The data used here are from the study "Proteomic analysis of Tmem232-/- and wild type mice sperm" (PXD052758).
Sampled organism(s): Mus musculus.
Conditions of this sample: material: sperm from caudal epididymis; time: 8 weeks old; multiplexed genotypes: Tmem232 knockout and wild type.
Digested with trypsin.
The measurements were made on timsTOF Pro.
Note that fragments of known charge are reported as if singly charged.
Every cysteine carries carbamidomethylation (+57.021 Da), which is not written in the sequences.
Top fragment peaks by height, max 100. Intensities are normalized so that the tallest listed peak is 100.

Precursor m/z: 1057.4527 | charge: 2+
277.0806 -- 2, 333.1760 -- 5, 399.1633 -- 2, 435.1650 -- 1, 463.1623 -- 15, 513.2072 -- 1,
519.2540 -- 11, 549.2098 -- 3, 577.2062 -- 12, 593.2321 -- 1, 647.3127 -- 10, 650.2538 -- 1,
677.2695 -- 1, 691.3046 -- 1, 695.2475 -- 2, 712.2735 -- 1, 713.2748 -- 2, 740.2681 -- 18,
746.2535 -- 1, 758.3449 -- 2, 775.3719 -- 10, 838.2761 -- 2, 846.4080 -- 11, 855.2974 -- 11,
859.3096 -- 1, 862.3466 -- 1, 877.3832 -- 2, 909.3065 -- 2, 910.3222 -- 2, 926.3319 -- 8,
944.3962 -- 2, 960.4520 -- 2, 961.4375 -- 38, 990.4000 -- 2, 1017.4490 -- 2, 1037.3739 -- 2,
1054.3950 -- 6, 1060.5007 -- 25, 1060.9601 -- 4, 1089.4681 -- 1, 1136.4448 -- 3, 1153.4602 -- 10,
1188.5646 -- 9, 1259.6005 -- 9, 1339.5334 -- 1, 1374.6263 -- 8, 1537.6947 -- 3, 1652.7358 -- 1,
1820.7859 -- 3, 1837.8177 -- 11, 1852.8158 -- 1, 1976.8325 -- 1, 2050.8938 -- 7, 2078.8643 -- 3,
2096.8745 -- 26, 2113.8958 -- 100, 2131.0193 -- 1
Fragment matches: 333.1760 is y3 +ADK, 519.2540 is y4 +W, 647.3127 is y5 +Q, 775.3719 is y6 +Q, 846.4080 is y7 +A, 961.4375 is y8 +N(deam), 1060.5007 is y9 +V, 1188.5646 is y10 +Q, 1259.6005 is y11 +A, 1374.6263 is y12 +D, 1537.6947 is y13 +Y, 1837.8177 is y15 +WN, 277.0806 is b2 +M(ox)E, 463.1623 is b3 +W, 577.2062 is b4 +N, 740.2681 is b5 +Y, 855.2974 is b6 +D, 926.3319 is b7 +A, 1054.3950 is b8 +Q, 1153.4602 is b9 +V, 1339.5334 is b11 +N(deam)A, 758.3449 is y6-NH3, 1820.7859 is y15-NH3, 399.1633 is b3-CH4SO, 513.2072 is b4-CH4SO, 838.2761 is b6-NH3, 909.3065 is b7-NH3, 990.4000 is b8-CH4SO, 1037.3739 is b8-NH3, 1089.4681 is b9-CH4SO, 1136.4448 is b9-NH3, 435.1650 is a3, 549.2098 is a4, 712.2735 is a5, 2113.8958 is parent, 593.2321 is int EWNY
Suggested sequence: M(ox)EWNYDAQVN(deam)AQQWADK
Chance of being right: 99%
Monoisotopic mass: 2112.8847 Da | Error: +2.9 ppm | Matched intensity: 85% | Bond coverage: 13 of 16 | Measured neutral mass: 2112.891 Da | Residues whose order the peaks leave open: M1-E2, A15-K17